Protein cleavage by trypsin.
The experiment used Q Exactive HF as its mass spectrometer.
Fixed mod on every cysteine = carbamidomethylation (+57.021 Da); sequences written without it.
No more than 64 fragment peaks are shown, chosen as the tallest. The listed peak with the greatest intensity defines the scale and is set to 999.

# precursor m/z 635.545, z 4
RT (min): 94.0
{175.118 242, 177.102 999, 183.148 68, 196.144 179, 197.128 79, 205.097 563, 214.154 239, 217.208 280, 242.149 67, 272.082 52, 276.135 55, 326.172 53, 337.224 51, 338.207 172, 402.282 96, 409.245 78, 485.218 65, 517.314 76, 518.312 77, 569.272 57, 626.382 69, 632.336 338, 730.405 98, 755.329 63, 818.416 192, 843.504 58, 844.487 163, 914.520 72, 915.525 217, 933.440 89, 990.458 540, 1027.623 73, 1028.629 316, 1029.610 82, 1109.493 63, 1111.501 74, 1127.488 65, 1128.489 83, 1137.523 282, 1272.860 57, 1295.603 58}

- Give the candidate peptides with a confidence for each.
  GFAPIDYHEVDSAFGDWDDVKR (confidence 99%)

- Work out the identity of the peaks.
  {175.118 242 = y1, 177.102 999 = a2, 183.148 68 = n/a, 196.144 179 = n/a, 197.128 79 = n/a, 205.097 563 = b2, 214.154 239 = n/a, 217.208 280 = n/a, 242.149 67 = n/a, 272.082 52 = n/a, 276.135 55 = b3, 326.172 53 = int. PID, 337.224 51 = n/a, 338.207 172 = n/a, 402.282 96 = y3, 409.245 78 = n/a, 485.218 65 = n/a, 517.314 76 = y4, 518.312 77 = n/a, 569.272 57 = y9++, 626.382 69 = n/a, 632.336 338 = y5, 730.405 98 = n/a, 755.329 63 = n/a, 818.416 192 = y6, 843.504 58 = n/a, 844.487 163 = n/a, 914.520 72 = n/a, 915.525 217 = n/a, 933.440 89 = y7, 990.458 540 = y8, 1027.623 73 = n/a, 1028.629 316 = n/a, 1029.610 82 = n/a, 1109.493 63 = n/a, 1111.501 74 = n/a, 1127.488 65 = n/a, 1128.489 83 = n/a, 1137.523 282 = y9, 1272.860 57 = n/a, 1295.603 58 = y11}

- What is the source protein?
  Sucrose phosphorylase (gtfA, A0AAX1K4H9), residues 51 to 72.